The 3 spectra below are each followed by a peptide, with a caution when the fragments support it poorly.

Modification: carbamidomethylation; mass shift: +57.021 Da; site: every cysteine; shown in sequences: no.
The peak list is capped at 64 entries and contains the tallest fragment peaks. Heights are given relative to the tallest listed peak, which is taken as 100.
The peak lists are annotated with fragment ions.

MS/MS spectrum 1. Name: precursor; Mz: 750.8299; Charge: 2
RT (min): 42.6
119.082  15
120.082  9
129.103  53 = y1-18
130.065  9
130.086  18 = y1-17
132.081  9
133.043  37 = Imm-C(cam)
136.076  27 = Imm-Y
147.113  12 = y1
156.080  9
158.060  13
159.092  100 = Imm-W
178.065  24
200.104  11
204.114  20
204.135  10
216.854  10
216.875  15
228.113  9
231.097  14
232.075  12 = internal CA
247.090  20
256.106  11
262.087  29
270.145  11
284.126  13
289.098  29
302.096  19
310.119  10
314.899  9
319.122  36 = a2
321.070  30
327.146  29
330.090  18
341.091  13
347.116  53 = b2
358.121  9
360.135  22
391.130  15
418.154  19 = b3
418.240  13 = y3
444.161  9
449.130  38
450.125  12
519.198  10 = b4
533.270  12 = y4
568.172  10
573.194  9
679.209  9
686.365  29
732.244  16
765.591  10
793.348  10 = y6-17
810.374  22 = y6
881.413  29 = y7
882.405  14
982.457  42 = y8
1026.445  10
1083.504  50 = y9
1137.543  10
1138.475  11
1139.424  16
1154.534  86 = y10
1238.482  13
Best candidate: WCATTANYDRDK
Estimated probability: 0.99
Next best: n/a
Error: -0.7 ppm | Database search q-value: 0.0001

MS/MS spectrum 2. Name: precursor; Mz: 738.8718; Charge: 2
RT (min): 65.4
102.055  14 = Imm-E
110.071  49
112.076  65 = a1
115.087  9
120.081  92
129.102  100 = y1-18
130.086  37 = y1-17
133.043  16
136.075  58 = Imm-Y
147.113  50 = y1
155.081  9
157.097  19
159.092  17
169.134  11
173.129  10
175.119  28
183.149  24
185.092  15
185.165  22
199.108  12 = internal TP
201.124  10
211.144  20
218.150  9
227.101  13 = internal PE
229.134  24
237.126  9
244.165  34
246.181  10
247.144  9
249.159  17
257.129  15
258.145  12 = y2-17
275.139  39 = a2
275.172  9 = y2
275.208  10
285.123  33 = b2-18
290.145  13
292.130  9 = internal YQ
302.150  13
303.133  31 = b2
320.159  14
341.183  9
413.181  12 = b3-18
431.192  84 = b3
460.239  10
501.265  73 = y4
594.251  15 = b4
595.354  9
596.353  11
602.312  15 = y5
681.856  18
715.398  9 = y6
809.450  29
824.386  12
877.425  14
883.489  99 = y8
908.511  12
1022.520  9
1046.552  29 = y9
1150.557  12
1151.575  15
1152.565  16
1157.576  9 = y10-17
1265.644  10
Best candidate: [+42.0106]-PYQYPALTPEQK
Estimated probability: 0.99
Next best: n/a
Error: -0.4 ppm | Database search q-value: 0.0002

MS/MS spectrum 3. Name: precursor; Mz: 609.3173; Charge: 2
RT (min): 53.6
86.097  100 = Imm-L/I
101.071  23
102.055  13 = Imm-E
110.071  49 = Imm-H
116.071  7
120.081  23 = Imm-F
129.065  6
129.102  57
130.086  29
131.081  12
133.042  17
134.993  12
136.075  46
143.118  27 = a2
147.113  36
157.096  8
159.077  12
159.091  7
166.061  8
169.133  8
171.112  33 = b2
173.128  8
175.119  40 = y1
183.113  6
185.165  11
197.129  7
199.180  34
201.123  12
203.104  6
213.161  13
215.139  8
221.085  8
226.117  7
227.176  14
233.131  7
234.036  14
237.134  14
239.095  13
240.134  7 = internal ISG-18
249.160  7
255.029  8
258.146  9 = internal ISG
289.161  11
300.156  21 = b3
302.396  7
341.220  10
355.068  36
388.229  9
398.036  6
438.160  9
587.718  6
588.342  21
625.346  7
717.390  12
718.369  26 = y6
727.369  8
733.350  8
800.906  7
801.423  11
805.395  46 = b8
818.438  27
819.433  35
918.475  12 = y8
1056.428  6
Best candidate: GLEISGTFTHR
Estimated probability: 0.60
Next best: n/a

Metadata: The sample under study is from Homo sapiens. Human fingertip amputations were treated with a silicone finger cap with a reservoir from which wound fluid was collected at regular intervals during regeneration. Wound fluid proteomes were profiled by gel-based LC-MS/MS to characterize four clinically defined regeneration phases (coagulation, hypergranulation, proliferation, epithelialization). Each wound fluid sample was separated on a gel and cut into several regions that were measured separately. The sample was digested using trypsin. These spectra were measured on Q Exactive HF.